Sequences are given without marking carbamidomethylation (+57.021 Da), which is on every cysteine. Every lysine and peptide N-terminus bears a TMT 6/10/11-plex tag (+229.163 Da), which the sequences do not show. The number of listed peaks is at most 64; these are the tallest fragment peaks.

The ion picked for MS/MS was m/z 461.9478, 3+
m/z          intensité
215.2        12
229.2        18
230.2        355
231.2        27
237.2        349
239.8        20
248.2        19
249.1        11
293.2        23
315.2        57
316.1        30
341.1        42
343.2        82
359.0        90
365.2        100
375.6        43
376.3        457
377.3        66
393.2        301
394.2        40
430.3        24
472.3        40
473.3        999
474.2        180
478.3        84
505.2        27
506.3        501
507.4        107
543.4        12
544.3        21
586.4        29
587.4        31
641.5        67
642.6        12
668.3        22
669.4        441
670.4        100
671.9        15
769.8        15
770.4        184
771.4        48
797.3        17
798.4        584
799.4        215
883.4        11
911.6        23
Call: YIYELPK, probability 99%
Modifications: only the fixed ones
Theoretical neutral mass: 1382.8215 Da
Error: +0.0 ppm
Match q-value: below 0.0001
Protein match: UDP-glucuronosyltransferase (Ugt2b34, Q8K154)
Organism: Mus musculus
Labelled peaks:
237.2 → y2++
365.2 → a1
376.3 → y1
377.3 → y1 iso1
393.2 → b1
394.2 → b1 iso1
473.3 → y2
474.2 → y2 iso1
478.3 → a2
506.3 → b2
507.4 → b2 iso1
586.4 → y3
641.5 → a3
669.4 → b3
670.4 → b3 iso1
770.4 → a4
798.4 → b4
799.4 → b4 iso1
911.6 → b5

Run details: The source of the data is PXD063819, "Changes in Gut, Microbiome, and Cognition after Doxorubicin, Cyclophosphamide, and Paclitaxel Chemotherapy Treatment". Organism(s): Mus musculus. Digestion protease: trypsin. Instrument for these spectra: Orbitrap Eclipse. Fragments were measured at unit resolution, so match them within 0.5 m/z.